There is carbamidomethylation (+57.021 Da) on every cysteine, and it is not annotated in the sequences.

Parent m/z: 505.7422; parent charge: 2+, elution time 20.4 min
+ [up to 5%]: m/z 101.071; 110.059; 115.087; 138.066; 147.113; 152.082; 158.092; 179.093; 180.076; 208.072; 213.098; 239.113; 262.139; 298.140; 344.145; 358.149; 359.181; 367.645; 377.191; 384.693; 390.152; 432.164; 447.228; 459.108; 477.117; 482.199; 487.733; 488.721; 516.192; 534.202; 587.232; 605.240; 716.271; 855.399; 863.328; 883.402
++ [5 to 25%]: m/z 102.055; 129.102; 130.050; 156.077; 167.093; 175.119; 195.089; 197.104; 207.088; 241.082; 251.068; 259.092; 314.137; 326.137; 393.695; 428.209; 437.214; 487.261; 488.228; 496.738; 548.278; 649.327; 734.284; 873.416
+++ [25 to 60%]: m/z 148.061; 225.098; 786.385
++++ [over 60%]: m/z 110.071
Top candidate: HSHTTSQGR (99%)
Formula: C39H63N17O15; Mass error: +0.9 ppm; Intensity explained: 53%; Bonds covered: 6 of 8; Protein match: Filaggrin (FLG, P20930); Organism: Homo sapiens; Measured neutral mass: 1009.470 Da; Specificity: one end was not made by the enzyme
Labelled peaks:
ion	m/z
immonium Q	101.07
immonium H	110.07
y1-NH3	158.09
y1	175.12
a2	197.10
b2-H2O	207.09
b2	225.10
HT internal	239.11
b3-H2O	344.15
y7-H2O 2+	384.69
y7 2+	393.70
y8-H2O 2+	428.21
y8 2+	437.21
y4	447.23
parent-H2O 2+	496.74
y5	548.28
y6	649.33
y7	786.39
y8-H2O	855.40
y8	873.42

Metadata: Derived from Homo sapiens. Experimental condition: material: skin stratum corneum (tape strip); clinical group: normal skin. The proteins were cleaved with trypsin. Precursors were fragmented using HCD; instrument: Q Exactive.